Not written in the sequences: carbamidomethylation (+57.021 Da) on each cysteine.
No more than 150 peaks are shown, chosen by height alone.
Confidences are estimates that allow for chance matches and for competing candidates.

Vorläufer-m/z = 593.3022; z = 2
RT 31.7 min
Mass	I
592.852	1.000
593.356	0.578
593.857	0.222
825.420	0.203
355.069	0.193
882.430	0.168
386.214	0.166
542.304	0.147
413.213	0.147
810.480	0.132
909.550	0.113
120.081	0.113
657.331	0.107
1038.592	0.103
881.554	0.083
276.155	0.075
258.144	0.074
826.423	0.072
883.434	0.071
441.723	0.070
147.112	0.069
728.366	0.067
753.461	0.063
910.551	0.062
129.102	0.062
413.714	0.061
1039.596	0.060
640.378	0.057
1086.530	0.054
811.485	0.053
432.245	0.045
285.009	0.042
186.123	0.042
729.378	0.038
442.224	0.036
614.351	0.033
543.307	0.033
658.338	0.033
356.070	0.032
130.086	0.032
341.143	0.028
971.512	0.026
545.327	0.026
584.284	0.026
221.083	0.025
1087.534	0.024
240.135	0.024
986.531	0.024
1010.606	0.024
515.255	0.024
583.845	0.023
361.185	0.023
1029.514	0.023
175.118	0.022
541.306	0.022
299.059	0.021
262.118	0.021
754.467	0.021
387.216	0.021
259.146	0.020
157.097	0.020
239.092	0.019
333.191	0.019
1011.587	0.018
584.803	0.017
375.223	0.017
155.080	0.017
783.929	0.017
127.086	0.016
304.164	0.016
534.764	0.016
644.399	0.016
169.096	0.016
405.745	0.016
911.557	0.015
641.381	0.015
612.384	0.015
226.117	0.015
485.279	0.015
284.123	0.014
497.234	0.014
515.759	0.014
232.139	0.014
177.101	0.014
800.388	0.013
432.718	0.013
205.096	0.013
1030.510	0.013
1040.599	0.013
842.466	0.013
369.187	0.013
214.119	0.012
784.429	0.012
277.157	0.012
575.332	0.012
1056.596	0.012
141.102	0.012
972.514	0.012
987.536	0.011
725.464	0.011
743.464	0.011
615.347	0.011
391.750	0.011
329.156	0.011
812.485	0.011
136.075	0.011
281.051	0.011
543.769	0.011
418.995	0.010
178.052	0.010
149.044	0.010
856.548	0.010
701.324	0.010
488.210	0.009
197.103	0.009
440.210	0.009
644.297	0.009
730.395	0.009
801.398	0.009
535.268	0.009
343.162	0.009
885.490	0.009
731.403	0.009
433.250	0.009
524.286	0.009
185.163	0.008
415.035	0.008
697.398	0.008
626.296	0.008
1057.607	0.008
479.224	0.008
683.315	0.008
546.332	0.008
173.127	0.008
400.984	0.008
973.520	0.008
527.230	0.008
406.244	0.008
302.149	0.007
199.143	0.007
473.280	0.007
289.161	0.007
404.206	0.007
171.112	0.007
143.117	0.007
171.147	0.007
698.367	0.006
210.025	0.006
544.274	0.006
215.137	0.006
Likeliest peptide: RKAADEGPEGR (0.95)
Modifications: none
Molecular formula: C47H80N18O18
Share of listed intensity explained: 13%
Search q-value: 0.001
From protein: Fidgetin-like protein 2 (FIGNL2, A6NMB9)
Taxon: Homo sapiens
Precursor neutral mass: 1184.590 Da
Peaks accounted for: 175.118 = y1, 232.139 = y2, 361.185 = y3, 404.206 = b8-H2O++, 413.213 = b8++, 413.714 = b8++ iso1, 497.234 = b10-H2O++, 515.255 = y5, 542.304 = b5, 543.307 = b5 iso1, 644.297 = y6, 728.366 = b7, 825.420 = b8, 826.423 = b8 iso1

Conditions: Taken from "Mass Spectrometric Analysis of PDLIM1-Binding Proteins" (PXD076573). This sample is of Homo sapiens origin. The study identifies proteins that interact with PDLIM1 in the HTR8/SVneo human trophoblast cell line. Lysates were immunoprecipitated with a PDLIM1 antibody or a species-matched control IgG, and the bound proteins were identified by LC-MS/MS. Conditions of this sample: strain: HTR8/SVneo; material: cell lysate; extract: immunoprecipitation (protein A/G beads), SDS-PAGE. The proteins underwent trypsin digestion. Which instrument and fragmentation? LTQ Orbitrap Elite and HCD.